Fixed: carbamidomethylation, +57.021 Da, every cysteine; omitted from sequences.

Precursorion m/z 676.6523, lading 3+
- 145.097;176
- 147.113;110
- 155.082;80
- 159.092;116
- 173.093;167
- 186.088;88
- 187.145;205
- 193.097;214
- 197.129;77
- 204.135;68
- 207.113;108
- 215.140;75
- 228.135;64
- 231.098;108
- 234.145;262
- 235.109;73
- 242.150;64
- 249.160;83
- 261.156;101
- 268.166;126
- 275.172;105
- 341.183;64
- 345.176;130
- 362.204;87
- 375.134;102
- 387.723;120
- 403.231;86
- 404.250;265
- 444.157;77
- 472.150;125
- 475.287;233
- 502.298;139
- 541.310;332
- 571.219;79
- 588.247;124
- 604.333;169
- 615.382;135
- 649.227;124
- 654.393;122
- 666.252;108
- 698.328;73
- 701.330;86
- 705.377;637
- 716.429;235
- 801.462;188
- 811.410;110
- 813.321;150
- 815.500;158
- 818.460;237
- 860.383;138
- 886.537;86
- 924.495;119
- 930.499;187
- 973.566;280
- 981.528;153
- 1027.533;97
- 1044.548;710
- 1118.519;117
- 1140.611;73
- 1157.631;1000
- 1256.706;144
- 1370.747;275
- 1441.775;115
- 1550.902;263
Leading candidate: WSYNDFYAYLTELQSK [99%]
Modifications: none; Chemical formula: C96H130N20O29; Theoretical neutral mass: 2026.9313 Da; Bonds covered: 10 of 15; Residues whose order the peaks leave open: W1-D5, Y7-A8
Identified fragments:
147.113 y1
159.092 imm. W
173.093 y3-17(2+)
234.145 y2
345.176 y3-17
362.204 y3
475.287 y4
604.333 y5
649.227 b5-17
666.252 b5
705.377 y6
813.321 b6
818.460 y7
981.528 y8
Looks chimeric with: ATLDGMANVLNEFLHGISK, 3+, precursor 677.35. Ions: y4 404.250, y5 541.310, y6 654.393, y7 801.462, y8 930.499, y9 1044.548, y10 1157.631, y11 1256.706, y12 1370.747, y13 1441.775

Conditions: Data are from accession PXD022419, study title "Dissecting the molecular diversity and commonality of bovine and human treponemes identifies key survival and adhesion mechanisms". Sample conditions: organism: Treponema phagedenis; material: cell pellet. Protease for the digest: trypsin. Instrument of acquisition: Q Exactive.